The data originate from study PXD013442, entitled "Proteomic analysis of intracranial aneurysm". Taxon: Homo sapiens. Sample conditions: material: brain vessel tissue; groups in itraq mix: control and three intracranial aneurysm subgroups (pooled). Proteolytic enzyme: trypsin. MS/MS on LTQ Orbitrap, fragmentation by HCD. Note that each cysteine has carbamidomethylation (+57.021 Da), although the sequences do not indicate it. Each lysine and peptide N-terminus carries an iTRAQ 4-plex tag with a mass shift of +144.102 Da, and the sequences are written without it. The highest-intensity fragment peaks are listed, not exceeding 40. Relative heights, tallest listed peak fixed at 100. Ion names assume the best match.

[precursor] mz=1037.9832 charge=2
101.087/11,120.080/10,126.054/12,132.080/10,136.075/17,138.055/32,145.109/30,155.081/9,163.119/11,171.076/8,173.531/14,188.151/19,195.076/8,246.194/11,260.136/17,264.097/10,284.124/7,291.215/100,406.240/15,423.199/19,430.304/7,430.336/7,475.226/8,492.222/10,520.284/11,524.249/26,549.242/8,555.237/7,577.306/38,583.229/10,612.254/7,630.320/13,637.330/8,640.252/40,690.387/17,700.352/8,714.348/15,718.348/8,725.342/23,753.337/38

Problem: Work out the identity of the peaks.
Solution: y1 +K at 291.22, y2 +D at 406.24, y3 +N at 520.28, y4 +G at 577.31, y5 +L at 690.39, b1 +N(deam) at 260.14, b2 +Y at 423.20, b3 +C at 583.23, b4 +G at 640.25, b5 +L at 753.34, a3 at 555.24, a4 at 612.25, a5 at 725.34, PG internal at 155.08, PGE internal at 284.12, immonium Y at 136.08, tag ion at 145.11

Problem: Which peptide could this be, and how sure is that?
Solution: N(deam)YCGLPGEYWLGNDK, probability 0.99

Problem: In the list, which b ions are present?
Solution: b1, b2, b3, b4 and b5.

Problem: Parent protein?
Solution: Fibrinogen beta chain (FGB, P02675), residues 314 to 328.

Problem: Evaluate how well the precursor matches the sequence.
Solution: With a calculated m/z of 1037.9928, the error comes to -9.2 ppm.

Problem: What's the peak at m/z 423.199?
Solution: The peak at m/z 423.199 belongs to b2, i.e. the first 2 residues (NY), charge 1+.